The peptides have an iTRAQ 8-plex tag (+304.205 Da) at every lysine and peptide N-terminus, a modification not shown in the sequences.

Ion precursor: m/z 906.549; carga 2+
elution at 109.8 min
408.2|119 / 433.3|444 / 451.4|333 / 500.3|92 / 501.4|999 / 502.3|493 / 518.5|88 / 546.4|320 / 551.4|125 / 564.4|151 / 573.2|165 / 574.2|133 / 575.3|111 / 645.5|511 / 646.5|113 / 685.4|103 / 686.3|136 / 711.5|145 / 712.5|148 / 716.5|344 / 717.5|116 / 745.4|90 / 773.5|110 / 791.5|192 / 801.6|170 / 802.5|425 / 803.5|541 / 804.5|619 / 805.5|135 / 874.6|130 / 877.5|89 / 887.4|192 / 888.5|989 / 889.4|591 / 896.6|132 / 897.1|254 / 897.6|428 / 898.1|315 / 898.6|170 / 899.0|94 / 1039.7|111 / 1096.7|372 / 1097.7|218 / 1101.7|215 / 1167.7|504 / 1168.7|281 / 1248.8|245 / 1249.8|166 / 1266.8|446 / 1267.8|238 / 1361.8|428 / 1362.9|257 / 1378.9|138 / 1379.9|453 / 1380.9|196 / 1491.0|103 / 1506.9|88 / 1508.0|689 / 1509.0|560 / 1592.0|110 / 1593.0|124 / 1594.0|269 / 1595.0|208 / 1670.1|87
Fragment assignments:
b1+: 433.3
y1+: 451.4
a2+: 518.5
b2+: 546.4
y2+: 564.4
b3+: 645.5
b3+ isotope: 646.5
y3+: 711.5
b4+: 716.5
b4+ isotope: 717.5
b5+: 773.5
b6+: 874.6
parent-H2O++: 897.6
y6+: 1039.7
y7+: 1096.7
y7+ isotope: 1097.7
b8+: 1101.7
y8+: 1167.7
y8+ isotope: 1168.7
b9+ or y9-H2O+: 1248.8
y9+: 1266.8
y9+ isotope: 1267.8
b10+: 1361.8
y10+: 1379.9
y10+ isotope: 1380.9
ID: QIVAGTNLFIK, 90%
Monoisotopic mass: 1811.1130 Da
Share of listed intensity explained: 40%
Cleavages seen: 9 of 10
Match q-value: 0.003
Taxon: Mus musculus
Observed mass: 1811.083 Da
Stretches of unproven order: N7-L8

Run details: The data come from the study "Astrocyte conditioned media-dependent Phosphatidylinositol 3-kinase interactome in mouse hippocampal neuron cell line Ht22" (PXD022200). Sample origin: Mus musculus. Sample conditions: strain: Ht22; material: cells; extract: PI3K p85 immunoprecipitate; mixed channels: astrocyte conditioned media x3, cell-free media x3, blocking-peptide negative control. Digestion of the proteins employed trypsin. The peptide ions were fragmented by CID; the mass spectrometer was Orbitrap Fusion. Fragments were measured at unit resolution, so match them within 0.5 m/z.